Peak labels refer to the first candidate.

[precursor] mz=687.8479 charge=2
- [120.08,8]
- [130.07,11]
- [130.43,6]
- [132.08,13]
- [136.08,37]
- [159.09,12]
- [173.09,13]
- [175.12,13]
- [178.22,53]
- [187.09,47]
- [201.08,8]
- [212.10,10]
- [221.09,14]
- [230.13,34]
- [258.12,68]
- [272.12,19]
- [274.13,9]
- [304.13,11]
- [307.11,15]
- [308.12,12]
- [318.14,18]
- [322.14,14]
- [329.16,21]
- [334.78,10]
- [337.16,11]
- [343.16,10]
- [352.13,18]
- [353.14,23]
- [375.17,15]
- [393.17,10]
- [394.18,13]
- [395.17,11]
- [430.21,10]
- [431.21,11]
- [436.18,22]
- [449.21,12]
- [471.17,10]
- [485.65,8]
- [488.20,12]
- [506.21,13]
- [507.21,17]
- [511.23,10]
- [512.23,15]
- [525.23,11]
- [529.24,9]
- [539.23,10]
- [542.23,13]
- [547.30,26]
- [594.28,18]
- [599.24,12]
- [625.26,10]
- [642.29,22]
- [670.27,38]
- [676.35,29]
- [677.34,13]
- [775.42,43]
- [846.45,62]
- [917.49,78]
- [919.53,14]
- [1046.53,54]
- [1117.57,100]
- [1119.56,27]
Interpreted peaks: 175.12: y1, 547.30: y5, 676.35: y6, 775.42: y7, 846.45: y8, 917.49: y9, 1046.53: y10, 1117.57: y11, 258.12: b2, 329.16: b3, 529.24: b5, 511.23: b5-H2O, 230.13: a2, 272.12: internal AEA, 159.09: imm(W)
Matches: {"AWAEAAVEMAGLR": "99%"}
Modified residues: none
Mass error: +3.7 ppm
Intensity explained: 44%
Backbone bonds with an ion: 8 of 12
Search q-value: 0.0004
Protein: Uncharacterized protein (I4F81_002105, A0ACC3BNM2)
Precursor neutral mass: 1373.681 Da

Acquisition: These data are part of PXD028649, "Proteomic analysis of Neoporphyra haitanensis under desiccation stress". The sample was obtained from Pyropia haitanensis. The sample: material: thalli; treatment: hydrated (control). enzyme=trypsin. The spectra come from Orbitrap Fusion Lumos, and fragmentation was by HCD.